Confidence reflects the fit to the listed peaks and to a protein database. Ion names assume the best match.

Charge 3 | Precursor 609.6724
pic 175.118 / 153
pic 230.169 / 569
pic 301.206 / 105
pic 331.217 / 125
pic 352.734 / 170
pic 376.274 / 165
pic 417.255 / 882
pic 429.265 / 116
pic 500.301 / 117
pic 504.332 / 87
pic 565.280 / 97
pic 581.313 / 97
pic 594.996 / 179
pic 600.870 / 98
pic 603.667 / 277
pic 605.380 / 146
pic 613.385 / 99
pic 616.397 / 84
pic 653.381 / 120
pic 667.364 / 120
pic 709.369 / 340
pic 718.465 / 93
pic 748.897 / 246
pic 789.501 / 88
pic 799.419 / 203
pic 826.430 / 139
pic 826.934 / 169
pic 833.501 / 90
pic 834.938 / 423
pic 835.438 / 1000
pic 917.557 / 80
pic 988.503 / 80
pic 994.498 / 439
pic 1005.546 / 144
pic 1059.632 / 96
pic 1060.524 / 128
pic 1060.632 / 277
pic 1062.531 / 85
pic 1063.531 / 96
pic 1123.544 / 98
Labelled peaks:
y1 +R: 175.118
y4 2+ +ATK(tmt): 352.734
y5 +E: 833.501
y5 2+: 417.255
y7 +GD: 1005.546
y10 2+ +SQI: 667.364
y11 2+ +Y: 748.897
b1 +(tmt)-T: 331.217
b3 +YS: 581.313
b4 +Q: 709.369
b7 +IGD: 994.498
b8 +E: 1123.544
y3-NH3: 616.397
precursor-H2O 3+: 603.667
whole tag: 230.169
First choice: (tmt)-TYSQIGDEATK(tmt)R (99%)
Molecular formula: C73[13C]8H133N19[15N]2O26; Monoisotopic mass: 1825.9940 Da; Precursor mass error: +0.8 ppm; Share of listed intensity explained: 47%; Protein: BD-FAE-like domain-containing protein (AFMID, A0ABI7ZWC9); Protein's organism: Felis catus

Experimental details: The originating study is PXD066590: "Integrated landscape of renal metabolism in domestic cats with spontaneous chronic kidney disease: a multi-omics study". Material from Felis catus was analysed. Conditions of this sample: material: kidney cortex. Digestion enzyme: trypsin. The instrument in this experiment was Orbitrap Fusion Lumos.